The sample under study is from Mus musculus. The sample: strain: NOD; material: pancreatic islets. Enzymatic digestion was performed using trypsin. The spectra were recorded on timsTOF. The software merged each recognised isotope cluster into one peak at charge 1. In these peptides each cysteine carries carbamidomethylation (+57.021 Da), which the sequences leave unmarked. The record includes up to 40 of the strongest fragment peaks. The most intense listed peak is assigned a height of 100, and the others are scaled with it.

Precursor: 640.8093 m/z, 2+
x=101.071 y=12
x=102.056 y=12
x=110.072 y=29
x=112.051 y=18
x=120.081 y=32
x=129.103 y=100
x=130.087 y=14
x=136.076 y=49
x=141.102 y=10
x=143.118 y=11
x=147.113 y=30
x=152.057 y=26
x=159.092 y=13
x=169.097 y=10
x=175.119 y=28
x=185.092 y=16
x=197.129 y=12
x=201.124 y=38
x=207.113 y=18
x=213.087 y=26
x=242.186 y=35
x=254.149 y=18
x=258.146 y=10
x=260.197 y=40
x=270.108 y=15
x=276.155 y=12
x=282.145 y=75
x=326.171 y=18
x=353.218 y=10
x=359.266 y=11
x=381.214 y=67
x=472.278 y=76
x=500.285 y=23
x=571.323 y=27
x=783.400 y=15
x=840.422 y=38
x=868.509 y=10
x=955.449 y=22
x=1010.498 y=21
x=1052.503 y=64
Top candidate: DLPDGPDAPIDR
Probability: 99%
Explained intensity: 26% | Cleavages seen: 7 of 11 | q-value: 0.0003 | From protein: Synaptosomal-associated protein 29 (Snap29, Q9ERB0) | Position in protein: 30-41 | Neutral mass: 1279.604 Da | Residues whose order the peaks leave open: D1-L2, P6-D7, P9-D11
Fragment assignments:
x=101.071 y=12 n/a
x=102.056 y=12 n/a
x=110.072 y=29 n/a
x=112.051 y=18 n/a
x=120.081 y=32 n/a
x=129.103 y=100 n/a
x=130.087 y=14 n/a
x=136.076 y=49 n/a
x=141.102 y=10 n/a
x=143.118 y=11 n/a
x=147.113 y=30 n/a
x=152.057 y=26 n/a
x=159.092 y=13 n/a
x=169.097 y=10 n/a
x=175.119 y=28 y1
x=185.092 y=16 n/a
x=197.129 y=12 n/a
x=201.124 y=38 a2
x=207.113 y=18 n/a
x=213.087 y=26 n/a
x=242.186 y=35 n/a
x=254.149 y=18 n/a
x=258.146 y=10 n/a
x=260.197 y=40 n/a
x=270.108 y=15 internal-PDG
x=276.155 y=12 n/a
x=282.145 y=75 n/a
x=326.171 y=18 b3
x=353.218 y=10 n/a
x=359.266 y=11 n/a
x=381.214 y=67 n/a
x=472.278 y=76 n/a
x=500.285 y=23 y4
x=571.323 y=27 y5
x=783.400 y=15 y7
x=840.422 y=38 y8
x=868.509 y=10 n/a
x=955.449 y=22 y9
x=1010.498 y=21 n/a
x=1052.503 y=64 y10